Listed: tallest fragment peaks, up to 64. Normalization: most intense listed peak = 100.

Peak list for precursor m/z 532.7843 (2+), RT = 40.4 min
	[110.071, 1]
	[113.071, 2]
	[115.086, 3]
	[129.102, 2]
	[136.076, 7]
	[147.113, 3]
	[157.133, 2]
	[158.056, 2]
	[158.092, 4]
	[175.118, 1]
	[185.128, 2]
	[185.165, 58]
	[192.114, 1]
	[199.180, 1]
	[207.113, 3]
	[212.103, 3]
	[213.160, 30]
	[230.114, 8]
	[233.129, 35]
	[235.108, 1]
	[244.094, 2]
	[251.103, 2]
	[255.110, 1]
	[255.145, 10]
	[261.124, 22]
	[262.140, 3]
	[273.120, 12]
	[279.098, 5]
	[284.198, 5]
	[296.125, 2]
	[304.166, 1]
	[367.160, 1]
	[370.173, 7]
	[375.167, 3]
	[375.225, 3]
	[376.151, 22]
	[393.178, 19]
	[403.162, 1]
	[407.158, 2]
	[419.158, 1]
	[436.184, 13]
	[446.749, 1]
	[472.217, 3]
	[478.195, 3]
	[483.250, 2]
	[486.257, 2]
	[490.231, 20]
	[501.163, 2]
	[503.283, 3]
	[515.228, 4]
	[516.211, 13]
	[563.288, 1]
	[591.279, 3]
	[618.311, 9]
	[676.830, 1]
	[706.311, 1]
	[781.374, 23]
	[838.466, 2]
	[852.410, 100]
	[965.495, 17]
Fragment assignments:
129.102  y1-H2O
136.076  Imm-Y
147.113  y1
157.133  int. LA-CO
185.128  int. LA
185.165  a2
207.113  int. AY-CO
213.160  b2
235.108  int. AY
244.094  int. DQ
251.103  int. YD-CO
262.140  y2
279.098  int. YD
284.198  b3
375.225  y3
407.158  int. YDQ
478.195  int. AYDQ
483.250  y8++
486.257  y4-NH3
503.283  y4
618.311  y5
781.374  y6
852.410  y7
965.495  y8
Peptide matches:
  VLAYDQIDK (0.99)
Modified residues: none; Chemical formula: C48H77N11O16; Calculated monoisotopic mass: 1063.5550 Da; Error: -0.9 ppm; Matched intensity: 56%; Cleavages seen: 8 of 8; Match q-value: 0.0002; Observed mass: 1063.554 Da

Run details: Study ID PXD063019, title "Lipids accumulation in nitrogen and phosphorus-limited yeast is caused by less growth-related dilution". Organisms in this study: Yarrowia lipolytica and Rhodotorula toruloides. Enzymatic digestion was performed using trypsin. Fragmentation mode: HCD.